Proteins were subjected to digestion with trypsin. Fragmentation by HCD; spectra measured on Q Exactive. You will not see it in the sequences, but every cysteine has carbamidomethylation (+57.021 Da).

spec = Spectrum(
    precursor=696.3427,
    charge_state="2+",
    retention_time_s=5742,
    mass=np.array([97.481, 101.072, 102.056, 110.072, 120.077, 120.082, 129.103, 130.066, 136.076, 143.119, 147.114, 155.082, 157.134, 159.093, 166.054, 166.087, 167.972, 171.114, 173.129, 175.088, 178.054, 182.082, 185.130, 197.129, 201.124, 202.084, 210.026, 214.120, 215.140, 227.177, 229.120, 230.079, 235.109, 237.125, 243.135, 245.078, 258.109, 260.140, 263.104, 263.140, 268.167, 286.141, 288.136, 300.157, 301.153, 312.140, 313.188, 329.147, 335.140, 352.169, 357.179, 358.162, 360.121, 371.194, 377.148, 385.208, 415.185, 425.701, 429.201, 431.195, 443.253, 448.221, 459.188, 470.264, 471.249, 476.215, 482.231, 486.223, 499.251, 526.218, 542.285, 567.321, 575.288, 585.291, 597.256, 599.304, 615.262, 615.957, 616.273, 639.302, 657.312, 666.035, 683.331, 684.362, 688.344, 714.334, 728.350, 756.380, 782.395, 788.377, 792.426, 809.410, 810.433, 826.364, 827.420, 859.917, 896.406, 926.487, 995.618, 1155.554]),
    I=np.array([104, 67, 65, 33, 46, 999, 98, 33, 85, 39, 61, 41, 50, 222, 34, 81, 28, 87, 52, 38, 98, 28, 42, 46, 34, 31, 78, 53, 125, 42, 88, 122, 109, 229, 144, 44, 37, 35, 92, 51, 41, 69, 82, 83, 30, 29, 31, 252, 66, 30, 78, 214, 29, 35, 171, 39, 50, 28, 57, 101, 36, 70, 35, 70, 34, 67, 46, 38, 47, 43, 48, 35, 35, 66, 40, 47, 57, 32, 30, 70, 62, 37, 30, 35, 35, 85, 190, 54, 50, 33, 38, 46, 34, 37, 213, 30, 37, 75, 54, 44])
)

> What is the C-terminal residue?
Alanine, i.e. A.

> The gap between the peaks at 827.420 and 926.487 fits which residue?
The gap is 99.067, which matches valine (V), residue mass 99.068.

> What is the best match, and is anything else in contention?
LEDLADAVVNDFA
ID confidence: near certain, 99%

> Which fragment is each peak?
y2 237.13
b2 243.14
b3 358.16
b4 471.25
b5 542.29
b6 657.31
b7 728.35
b8 827.42
b9 926.49
b11 1155.55
b6-H2O 639.30
b8-H2O 809.41
a2 215.14
a4 443.25
ADA internal 258.11
DAV internal 286.14
DLA internal 300.16
VVN internal 313.19
VND internal 329.15
ADAV internal 357.18
LADA internal 371.19
NDF internal 377.15
DAVV internal 385.21
DLAD internal 415.19
EDLA internal 429.20
VNDF internal 476.22
E immonium 102.06
F immonium 120.08

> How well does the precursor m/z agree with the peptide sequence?
Against the calculated m/z of 696.3381, the error is +6.6 ppm.

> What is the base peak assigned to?
The ion F immonium gives the peak at m/z 120.082; it corresponds to the immonium ion of phenylalanine.

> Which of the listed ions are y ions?
y2.

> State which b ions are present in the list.
b2, b3, b4, b5, b6, b7, b8, b9 and b11.